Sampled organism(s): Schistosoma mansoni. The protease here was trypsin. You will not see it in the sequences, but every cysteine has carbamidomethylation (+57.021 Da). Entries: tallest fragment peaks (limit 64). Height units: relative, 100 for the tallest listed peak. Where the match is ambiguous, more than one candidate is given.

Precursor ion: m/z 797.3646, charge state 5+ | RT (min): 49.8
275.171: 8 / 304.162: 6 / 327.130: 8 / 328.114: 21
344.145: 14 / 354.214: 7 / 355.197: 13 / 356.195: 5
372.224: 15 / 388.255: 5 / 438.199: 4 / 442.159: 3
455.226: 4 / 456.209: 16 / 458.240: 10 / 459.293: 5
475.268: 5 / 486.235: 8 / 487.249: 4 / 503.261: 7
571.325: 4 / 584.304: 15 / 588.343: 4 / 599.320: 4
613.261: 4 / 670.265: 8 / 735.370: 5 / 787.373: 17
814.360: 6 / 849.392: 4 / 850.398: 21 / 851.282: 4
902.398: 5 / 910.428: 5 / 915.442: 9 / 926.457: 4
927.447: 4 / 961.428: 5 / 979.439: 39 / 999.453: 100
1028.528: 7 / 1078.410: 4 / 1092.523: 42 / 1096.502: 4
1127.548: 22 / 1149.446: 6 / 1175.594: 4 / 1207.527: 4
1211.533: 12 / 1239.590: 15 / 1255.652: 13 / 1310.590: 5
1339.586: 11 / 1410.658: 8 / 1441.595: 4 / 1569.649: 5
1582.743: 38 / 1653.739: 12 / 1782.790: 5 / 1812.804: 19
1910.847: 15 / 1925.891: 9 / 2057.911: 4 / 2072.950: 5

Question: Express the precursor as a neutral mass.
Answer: Neutral mass: 3981.787 Da; formula: (m/z − 1.00728) × 5.

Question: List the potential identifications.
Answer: IDDPNDKKPDDWVDEQFIDDPDDKKPDNWDQPK (confident)

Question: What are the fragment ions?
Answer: [(372.224, "y3 +QPK"), (487.249, "y4 +D"), (787.373, "y6 +NW"), (902.398, "y7 +D"), (999.453, "y8 +P"), (1127.548, "y9 +K"), (1255.652, "y10 +K"), (1582.743, "y13 +PDD"), (849.392, "y14(2+) +D"), (1812.804, "y15 +D"), (1925.891, "y16 +I"), (2072.950, "y17 +F"), (344.145, "b3 +IDD"), (670.265, "b6 +PND"), (926.457, "b8 +KK"), (1653.739, "b14"), (1782.790, "b15 +E"), (1910.847, "b16 +Q"), (2057.911, "b17 +F"), (354.214, "y3-H2O"), (355.197, "y3-NH3"), (327.130, "int DPN"), (328.114, "int DDP"), (442.159, "int DDPN"), (455.226, "int PNDK"), (456.209, "int KPDD"), (584.304, "int PDDKK"), (613.261, "int PDDWV")]

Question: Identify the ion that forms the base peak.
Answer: The peak at m/z 999.453 is y8: the last 8 residues (PDNWDQPK), charge 1+.

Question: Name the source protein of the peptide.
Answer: Calreticulin (Q06814), residues 206 to 238 (other genes whose proteins hold it: 1).